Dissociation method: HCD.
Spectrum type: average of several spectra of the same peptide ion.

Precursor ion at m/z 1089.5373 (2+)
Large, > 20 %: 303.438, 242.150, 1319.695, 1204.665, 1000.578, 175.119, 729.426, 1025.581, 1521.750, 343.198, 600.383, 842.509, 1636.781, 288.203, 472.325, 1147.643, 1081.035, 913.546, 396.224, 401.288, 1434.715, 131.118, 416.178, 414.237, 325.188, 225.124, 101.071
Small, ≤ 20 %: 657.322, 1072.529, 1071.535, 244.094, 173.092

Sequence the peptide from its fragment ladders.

The precursor at m/z 1089.5373, charge 2+, has a neutral mass of 2177.060 Da.

Beginning at water plus a proton (19.018), read the y ions from the C-terminus:
y1 175.119: +156.101 = R
y2 288.203: +113.084 = L/I
y3 401.288: +113.085 = L/I
y4 472.325: +71.037 = A
y5 600.383: +128.058 = Q
y6 729.426: +129.043 = E
y7 842.509: +113.083 = L/I
y8 913.546: +71.037 = A
y9 1000.578: +87.032 = S
y10 1147.643: +147.065 = F
y11 1204.665: +57.022 = G
y12 1319.695: +115.030 = a mass that would fit D
y13 1434.715: +115.020 = D
y14 1521.750: +87.035 = S
y15 1636.781: +115.031 = D
From the end of the y ladder to the whole peptide (MH+): 541.29 = residues left unassigned

b series read N-terminus first; origin at a proton (1.007):
b2 242.150: +241.143 = maybe L/I + Q; order not shown
b3 343.198: +101.048 = T
b4 414.237: +71.039 = A
b6 657.322: +243.085 = maybe D + Q, or E + N, or G + W; order not shown

b 414.237 plus y 1636.781 differs from the neutral mass plus two protons by 128.06 = Q

Result: [241.143 Da]TAQDSD[115.030 Da]GFSALEQALLR, incomplete where a mass is shown. Read L as L or I.

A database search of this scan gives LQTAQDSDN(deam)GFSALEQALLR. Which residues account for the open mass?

- LQ: calculated 241.143, observed 241.143
- N(deam): calculated 115.027, observed 115.030
Calculated mass 2177.060 Da; observed 2177.060 Da.

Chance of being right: 0.99
Interpreted peaks:
- immonium Q, 101.071
- internal TA, 173.092
- y1, 175.119
- b2-NH3, 225.124
- b2, 242.150
- internal QD, 244.094
- y2, 288.203
- b3-H2O, 325.188
- b3, 343.198
- b4-H2O, 396.224
- y3, 401.288
- b4, 414.237
- internal TAQD, 416.178
- y4, 472.325
- y5, 600.383
- b6, 657.322
- y6, 729.426
- y7, 842.509
- y8, 913.546
- y9, 1000.578
- y10, 1147.643
- y11, 1204.665
- y12, 1319.695
- y13, 1434.715
- y14, 1521.750
- y15, 1636.781